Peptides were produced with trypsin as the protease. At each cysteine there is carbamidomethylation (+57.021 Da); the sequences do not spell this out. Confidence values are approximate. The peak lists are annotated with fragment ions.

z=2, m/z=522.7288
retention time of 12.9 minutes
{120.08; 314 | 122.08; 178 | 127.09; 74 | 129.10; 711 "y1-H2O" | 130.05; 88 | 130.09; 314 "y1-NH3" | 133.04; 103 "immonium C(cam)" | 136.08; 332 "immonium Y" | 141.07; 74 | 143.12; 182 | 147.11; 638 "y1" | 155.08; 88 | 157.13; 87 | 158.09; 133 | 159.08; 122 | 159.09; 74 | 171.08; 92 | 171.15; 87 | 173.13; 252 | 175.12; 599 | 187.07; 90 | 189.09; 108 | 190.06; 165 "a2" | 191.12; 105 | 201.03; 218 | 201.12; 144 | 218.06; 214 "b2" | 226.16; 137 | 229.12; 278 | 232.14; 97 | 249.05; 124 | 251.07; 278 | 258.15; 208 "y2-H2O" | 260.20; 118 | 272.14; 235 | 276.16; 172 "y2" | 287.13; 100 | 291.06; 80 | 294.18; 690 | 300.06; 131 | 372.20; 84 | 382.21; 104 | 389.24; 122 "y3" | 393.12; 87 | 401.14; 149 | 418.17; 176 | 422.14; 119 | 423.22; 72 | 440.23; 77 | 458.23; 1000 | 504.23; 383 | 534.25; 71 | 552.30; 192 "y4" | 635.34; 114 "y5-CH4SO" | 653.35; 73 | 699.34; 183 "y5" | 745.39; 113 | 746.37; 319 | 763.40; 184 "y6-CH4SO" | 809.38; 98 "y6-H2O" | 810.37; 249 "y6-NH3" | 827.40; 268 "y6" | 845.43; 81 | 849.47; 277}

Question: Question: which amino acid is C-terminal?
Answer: That is lysine (K).

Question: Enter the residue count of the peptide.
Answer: It contains 8 residues.

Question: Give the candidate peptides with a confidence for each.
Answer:
1. GCQM[Oxidation]YLEK, 0.99

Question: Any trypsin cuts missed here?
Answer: There are none.